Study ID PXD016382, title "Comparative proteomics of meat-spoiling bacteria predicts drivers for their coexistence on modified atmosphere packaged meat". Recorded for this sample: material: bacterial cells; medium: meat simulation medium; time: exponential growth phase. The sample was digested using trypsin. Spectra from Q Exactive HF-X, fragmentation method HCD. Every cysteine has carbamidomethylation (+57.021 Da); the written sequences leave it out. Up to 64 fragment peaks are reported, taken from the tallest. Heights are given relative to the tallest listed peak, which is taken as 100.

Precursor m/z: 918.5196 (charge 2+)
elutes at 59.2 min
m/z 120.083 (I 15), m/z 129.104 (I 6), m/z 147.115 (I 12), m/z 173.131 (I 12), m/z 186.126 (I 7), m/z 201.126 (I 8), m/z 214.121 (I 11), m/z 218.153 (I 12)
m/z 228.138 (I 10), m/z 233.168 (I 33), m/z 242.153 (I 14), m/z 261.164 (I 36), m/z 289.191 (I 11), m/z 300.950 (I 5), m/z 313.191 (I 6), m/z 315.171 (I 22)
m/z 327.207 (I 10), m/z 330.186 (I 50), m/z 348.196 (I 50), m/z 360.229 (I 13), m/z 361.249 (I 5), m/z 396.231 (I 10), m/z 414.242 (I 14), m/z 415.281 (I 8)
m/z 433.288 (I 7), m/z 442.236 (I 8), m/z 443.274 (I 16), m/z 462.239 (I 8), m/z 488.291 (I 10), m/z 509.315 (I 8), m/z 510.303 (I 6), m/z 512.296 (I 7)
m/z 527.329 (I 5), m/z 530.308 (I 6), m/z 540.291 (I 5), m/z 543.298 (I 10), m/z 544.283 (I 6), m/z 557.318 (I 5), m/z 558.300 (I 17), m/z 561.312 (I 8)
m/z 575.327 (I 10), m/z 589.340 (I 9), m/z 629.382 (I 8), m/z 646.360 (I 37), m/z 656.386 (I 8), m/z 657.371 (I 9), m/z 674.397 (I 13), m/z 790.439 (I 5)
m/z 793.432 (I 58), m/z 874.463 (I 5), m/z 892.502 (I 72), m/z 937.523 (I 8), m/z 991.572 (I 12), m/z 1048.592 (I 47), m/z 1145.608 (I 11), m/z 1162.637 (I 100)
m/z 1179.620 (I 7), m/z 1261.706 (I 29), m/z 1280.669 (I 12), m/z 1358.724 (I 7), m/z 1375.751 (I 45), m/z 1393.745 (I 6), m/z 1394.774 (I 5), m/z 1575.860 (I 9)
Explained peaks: 147.12 y1; 218.15 y2; 289.19 y3; 360.23 y4; 488.29 y5; 589.34 y6; 646.36 y7; 793.43 y8; 892.50 y9; 991.57 y10; 1048.59 y11; 1162.64 y12; 1261.71 y13; 1375.75 y14; 1575.86 y16; 261.16 b2; 348.20 b3; 575.33 b5; 674.40 b6; 129.10 y1-18; 201.13 y2-17; 1145.61 y12-17; 1358.72 y14-17; 330.19 b3-18; 443.27 b4-18; 557.32 b5-18; 558.30 b5-17; 656.39 b6-18; 657.37 b6-17; 233.17 a2; 186.13 int. NV-28; 214.12 int. NV; 228.14 int. IN; 315.17 int. SIN; 327.21 int. INV; 414.24 int. SINV; 462.24 int. FSIN; 120.08 immonium F
Match: LFSINVNGVVFGTQAAAK - confident
Modifications: none | Formula: C84H134N22O24 | Calculated monoisotopic mass: 1834.9941 Da | Mass error: +16.6 ppm | Matched intensity: 82% | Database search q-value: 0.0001 | Observed mass: 1835.025 Da | Residues the ladder does not order: L1-F2
Apparently also in the isolation window: GALAELTNQFDSNLTIK, charge 2, m/z 918.00; its peaks: 242.15 b3; 313.19 b4; 361.25 y3; 442.24 b5; 790.44 y7; 1179.62 y10; 1280.67 y11; 1393.75 y12